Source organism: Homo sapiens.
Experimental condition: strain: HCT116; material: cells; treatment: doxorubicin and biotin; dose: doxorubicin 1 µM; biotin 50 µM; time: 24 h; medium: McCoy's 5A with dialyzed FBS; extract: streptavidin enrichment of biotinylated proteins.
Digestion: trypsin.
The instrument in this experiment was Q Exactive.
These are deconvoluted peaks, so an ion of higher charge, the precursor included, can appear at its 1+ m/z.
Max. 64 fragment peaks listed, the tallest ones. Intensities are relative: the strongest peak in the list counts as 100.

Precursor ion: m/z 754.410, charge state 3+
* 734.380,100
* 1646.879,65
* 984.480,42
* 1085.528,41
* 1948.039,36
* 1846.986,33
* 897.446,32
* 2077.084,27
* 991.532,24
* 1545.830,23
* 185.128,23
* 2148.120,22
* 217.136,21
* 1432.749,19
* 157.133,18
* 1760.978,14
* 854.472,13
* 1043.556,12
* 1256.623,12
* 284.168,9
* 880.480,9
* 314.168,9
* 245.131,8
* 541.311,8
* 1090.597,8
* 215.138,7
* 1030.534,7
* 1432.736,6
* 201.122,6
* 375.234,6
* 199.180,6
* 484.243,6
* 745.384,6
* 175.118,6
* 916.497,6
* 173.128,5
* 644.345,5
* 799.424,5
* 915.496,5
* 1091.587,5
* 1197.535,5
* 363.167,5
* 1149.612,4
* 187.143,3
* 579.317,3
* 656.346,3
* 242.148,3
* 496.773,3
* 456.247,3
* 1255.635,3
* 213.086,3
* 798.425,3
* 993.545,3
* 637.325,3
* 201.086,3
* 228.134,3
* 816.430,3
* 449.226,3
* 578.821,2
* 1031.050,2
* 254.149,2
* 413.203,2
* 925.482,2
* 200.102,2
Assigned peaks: 1646.88 (y_15) | 1948.04 (y_18) | 1846.99 (y_17) | 2077.08 (y_19) | 991.53 (y_9) | 1545.83 (y_14) | 185.13 (b_2) | 2148.12 (y_20) | 1432.75 (y_13) | 157.13 (a_2) | 854.47 (y_8) | 284.17 (y_2) | 880.48 (y_16^2+) | 314.17 (b_3) | 541.31 (y_5) | 1090.60 (y_10) | 215.14 (IT internal) | 1030.53 (y_19-NH3^2+) | 201.12 (SI internal) | 484.24 (b_5-H2O) | 745.38 (b_14-NH3^2+) | 173.13 (SI-CO internal) | 915.50 (y_17-NH3^2+) | 187.14 (IT-CO internal) | 456.25 (INDI internal) | 201.09 (AE internal) | 228.13 (IN internal) | 925.48 (b_9-H2O)
Hits:
- IAETSITINDIVHVVDSGLHK, near certain
Modified residues: none
Formula: C99H165N27O33
Calculated monoisotopic mass: 2260.2063 Da
Matched intensity: 51%
Cleavages seen: 13 of 20
Protein match: ATP-dependent RNA helicase DHX30 (DHX30, Q7L2E3)
Residues: 733-753
Organism: Homo sapiens
Observed mass: 2260.208 Da
Termini: one end was not made by the enzyme
Order not shown by the fragments: N9-I11, V14-D16, S17-L19, H20-K21